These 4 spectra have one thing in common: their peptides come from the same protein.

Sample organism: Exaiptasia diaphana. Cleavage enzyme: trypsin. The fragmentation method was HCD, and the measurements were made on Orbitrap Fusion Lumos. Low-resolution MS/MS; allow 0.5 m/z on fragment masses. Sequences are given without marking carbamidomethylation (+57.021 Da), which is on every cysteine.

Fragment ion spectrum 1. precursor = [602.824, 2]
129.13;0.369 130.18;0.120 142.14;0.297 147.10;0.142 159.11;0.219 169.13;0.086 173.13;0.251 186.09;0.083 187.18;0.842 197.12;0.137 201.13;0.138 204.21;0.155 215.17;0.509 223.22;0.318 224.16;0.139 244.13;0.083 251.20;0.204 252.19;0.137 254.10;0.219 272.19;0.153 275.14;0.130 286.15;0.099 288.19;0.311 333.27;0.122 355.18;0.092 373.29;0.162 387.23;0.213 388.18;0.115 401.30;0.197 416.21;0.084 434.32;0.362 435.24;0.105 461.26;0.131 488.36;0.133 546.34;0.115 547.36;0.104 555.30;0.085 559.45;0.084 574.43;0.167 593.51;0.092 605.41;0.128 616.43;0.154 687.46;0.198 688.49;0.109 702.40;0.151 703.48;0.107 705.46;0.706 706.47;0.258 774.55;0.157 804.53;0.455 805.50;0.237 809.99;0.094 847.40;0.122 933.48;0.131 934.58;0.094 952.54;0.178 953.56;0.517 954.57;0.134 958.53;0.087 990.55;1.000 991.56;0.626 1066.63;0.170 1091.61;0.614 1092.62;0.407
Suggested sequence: ITGEVTGLTEGK (secure)
Matched peaks:
* 147.10 = y1
* 204.21 = y2
* 333.27 = y3
* 434.32 = y4
* 547.36 = y5
* 705.46 = y7
* 804.53 = y8
* 933.48 = y9
* 990.55 = y10
* 1091.61 = y11
* 546.34 = y11++
* 215.17 = b2
* 272.19 = b3
* 401.30 = b4
* 129.13 = y1-H2O
* 687.46 = y7-H2O
* 197.12 = b2-H2O
* 187.18 = a2
* 373.29 = a4
* 435.24 = y4 isotope
* 688.49 = y7-H2O isotope
* 706.47 = y7 isotope
* 805.50 = y8 isotope
* 934.58 = y9 isotope
* 991.56 = y10 isotope
* 1092.62 = y11 isotope

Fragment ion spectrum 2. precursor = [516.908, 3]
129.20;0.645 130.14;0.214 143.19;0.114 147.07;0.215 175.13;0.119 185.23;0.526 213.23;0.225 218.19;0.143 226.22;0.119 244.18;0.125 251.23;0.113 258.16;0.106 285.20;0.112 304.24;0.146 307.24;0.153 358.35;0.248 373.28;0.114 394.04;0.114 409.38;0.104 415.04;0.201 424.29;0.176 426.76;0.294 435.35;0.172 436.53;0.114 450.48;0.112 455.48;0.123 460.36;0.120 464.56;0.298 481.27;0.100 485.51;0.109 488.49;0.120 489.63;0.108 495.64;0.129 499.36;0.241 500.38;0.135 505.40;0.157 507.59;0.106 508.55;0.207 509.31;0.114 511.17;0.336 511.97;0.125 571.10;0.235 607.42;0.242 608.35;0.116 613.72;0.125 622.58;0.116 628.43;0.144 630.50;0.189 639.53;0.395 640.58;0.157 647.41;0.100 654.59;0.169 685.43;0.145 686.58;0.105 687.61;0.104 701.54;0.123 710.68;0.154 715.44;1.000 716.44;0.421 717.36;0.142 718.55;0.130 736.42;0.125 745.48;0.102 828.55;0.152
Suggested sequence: GTIHFEQEGDKCK (secure)
Matched peaks:
* 147.07 = y1
* 307.24 = y2
* 435.35 = y3
* 607.42 = y5
* 736.42 = y6
* 571.10 = y9++
* 639.53 = y10++
* 409.38 = b4
* 685.43 = b6
* 129.20 = y1-H2O
* 244.18 = a3
* 511.17 = prec-H2O+++
* 608.35 = y5 isotope

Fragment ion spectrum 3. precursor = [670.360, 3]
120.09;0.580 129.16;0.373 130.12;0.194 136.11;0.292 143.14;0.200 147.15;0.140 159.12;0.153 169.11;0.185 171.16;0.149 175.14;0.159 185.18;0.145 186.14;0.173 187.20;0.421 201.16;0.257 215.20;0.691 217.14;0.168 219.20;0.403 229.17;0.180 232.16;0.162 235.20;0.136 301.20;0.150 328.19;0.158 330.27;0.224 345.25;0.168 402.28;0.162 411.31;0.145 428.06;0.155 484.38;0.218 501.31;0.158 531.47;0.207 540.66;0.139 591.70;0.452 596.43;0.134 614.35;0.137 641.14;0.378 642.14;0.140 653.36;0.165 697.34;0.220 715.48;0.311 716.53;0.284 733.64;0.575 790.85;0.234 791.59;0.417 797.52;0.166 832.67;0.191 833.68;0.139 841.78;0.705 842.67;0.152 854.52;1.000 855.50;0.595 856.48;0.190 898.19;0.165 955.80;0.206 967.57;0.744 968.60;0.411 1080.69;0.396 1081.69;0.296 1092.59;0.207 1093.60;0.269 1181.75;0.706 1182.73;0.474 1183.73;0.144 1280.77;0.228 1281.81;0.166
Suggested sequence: VDITDGQVTLLGEHSVIGR (secure)
Matched peaks:
* 175.14 = y1
* 232.16 = y2
* 345.25 = y3
* 531.47 = y5
* 797.52 = y7
* 854.52 = y8
* 967.57 = y9
* 484.38 = y9++
* 1080.69 = y10
* 1181.75 = y11
* 591.70 = y11++
* 1280.77 = y12
* 641.14 = y12++
* 733.64 = y14++
* 790.85 = y15++
* 841.78 = y16++
* 898.19 = y17++
* 955.80 = y18++
* 215.20 = b2
* 328.19 = b3
* 411.31 = b4-H2O
* 187.20 = a2
* 428.06 = y8++ or y12+++
* 855.50 = y8 isotope
* 968.60 = y9 isotope
* 1081.69 = y10 isotope
* 1182.73 = y11 isotope
* 1281.81 = y12 isotope

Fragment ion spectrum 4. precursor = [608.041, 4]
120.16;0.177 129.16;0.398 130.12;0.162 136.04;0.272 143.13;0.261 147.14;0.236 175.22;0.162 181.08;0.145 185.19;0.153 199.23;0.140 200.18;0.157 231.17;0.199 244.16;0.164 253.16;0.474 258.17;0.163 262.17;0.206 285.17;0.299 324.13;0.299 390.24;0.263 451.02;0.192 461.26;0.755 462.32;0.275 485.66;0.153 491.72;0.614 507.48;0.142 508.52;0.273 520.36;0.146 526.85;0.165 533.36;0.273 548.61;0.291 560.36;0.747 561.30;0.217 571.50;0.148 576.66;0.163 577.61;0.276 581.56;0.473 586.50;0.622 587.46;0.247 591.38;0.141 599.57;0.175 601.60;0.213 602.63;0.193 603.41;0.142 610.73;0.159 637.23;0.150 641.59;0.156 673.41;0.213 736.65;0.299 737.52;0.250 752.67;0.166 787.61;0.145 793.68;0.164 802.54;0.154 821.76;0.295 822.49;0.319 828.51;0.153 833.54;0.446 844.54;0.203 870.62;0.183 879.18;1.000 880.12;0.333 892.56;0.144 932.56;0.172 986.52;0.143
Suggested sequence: DHAGPEDADRHVGDLGNIVAGADK (secure)
Matched peaks:
* 147.14 = y1
* 262.17 = y2
* 390.24 = y4
* 461.26 = y5
* 560.36 = y6
* 673.41 = y7
* 787.61 = y8
* 844.54 = y9
* 253.16 = b2
* 324.13 = b3
* 491.72 = b14+++
* 793.68 = b15++
* 879.18 = b17++
* 586.50 = b17+++
* 129.16 = y1-H2O
* 244.16 = y2-H2O
* 462.32 = y5 isotope
* 561.30 = y6 isotope

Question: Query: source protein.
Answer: Superoxide dismutase [Cu-Zn] (A0A913WXK9).

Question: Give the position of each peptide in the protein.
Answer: GTIHFEQEGDKCK (15-27), ITGEVTGLTEGK (28-39), DHAGPEDADRHVGDLGNIVAGADK (67-90), VDITDGQVTLLGEHSVIGR (94-112).

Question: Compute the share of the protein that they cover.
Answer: 68 of 150 residues covered (45%).